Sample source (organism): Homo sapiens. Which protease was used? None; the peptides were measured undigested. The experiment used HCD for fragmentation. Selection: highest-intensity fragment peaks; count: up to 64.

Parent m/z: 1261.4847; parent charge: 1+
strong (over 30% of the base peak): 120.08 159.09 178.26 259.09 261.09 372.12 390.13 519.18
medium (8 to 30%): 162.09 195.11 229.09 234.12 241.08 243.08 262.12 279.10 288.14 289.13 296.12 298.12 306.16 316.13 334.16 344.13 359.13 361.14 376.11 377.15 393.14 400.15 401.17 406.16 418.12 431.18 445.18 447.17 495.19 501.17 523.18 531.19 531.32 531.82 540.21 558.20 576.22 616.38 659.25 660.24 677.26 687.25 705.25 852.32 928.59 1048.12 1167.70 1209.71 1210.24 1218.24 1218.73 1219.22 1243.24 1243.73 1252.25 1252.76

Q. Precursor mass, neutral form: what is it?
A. Multiplying (m/z − 1.00728) by 1 gives a neutral mass of 1260.477 Da.

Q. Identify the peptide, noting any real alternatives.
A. EEMEWFNNY [99%]

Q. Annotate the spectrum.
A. 159.09: imm(W) | 259.09: b2+ | 390.13: b3+ | 519.18: b4+ | 120.08: imm(F) | 447.17: int. MEW | 687.25: b5-H2O+ | 501.17: b4-H2O+ | 705.25: b5+ | 296.12: y2+ | 852.32: b6+ | 540.21: y4-NH3+

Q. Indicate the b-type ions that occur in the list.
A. b2, b3, b4, b5 and b6.

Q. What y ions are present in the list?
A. y2.

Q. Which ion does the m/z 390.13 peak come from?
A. m/z 390.13 is b3+: the first 3 residues (EEM), charge 1+.